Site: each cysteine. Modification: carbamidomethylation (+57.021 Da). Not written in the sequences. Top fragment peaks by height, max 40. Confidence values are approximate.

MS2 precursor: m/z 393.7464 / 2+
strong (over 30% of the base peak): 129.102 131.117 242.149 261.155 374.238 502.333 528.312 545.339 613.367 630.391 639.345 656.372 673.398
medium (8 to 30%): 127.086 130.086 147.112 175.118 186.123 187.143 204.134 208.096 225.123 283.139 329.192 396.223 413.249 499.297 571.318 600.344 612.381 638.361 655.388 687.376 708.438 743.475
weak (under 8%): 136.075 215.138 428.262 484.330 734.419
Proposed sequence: IQK[Carbamyl]LGGK (prob. 0.90)
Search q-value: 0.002
Organism: Synechococcus sp.
Observed mass: 785.478 Da
Marked peaks: y1-H2O 129.10; y1-NH3 130.09; y1 147.11; y2-H2O 186.12; y2 204.13; b2-NH3 225.12; b2 242.15; y3 261.16; y4 374.24; b3-NH3 396.22; b3 413.25; y5-NH3 528.31; y5 545.34; y6-NH3 656.37; y6 673.40

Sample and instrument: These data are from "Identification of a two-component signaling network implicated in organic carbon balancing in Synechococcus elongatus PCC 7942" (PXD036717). The origin of the sample is Synechococcus elongatus PCC 7942 = FACHB-805. The proteins were cleaved with trypsin. MS/MS acquired on Q Exactive. Fragment peaks have been charge-reduced to 1+ wherever their charge could be determined.